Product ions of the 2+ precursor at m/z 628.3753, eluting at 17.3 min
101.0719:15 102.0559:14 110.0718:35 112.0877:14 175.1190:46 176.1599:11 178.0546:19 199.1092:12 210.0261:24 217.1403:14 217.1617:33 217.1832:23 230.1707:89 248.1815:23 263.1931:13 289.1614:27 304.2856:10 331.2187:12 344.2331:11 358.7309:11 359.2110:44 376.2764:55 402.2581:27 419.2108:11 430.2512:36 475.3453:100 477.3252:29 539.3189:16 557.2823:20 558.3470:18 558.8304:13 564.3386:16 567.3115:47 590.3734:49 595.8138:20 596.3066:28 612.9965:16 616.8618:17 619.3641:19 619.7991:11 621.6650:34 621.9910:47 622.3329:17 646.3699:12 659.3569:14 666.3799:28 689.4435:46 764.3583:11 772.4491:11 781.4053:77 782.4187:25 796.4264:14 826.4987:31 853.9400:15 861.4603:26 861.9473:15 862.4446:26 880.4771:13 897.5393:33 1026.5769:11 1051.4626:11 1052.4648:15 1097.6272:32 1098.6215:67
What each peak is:
  376.2764 y1
  475.3453 y2
  590.3734 y3
  689.4435 y4
  826.4987 y5
  897.5393 y6
  359.2110 b1
  430.2512 b2
  567.3115 b3
  666.3799 b4
  781.4053 b5
  880.4771 b6
  331.2187 a1
  402.2581 a2
  539.3189 a3
  619.3641 prec-H2O++
  102.0559 E immonium
  110.0718 H immonium
  230.1707 cleaved tag
Match: (tmt)-EAHVDVK(tmt) (confidence 0.99)
Chemical formula: C50[13C]8H96N12[15N]2O16; Theoretical neutral mass: 1254.7338 Da; Precursor error: +1.8 ppm; Explained intensity: 46%; Bonds covered: 6 of 6; Residues whose order the peaks leave open: none

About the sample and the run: Sample origin: Rattus norvegicus. The sample: material: adenohypophysis; multiplexed conditions: negative control and GnRH (gonadorelin) treated. Protein cleavage by trypsin. Recorded with HCD fragmentation (instrument: Q Exactive HF).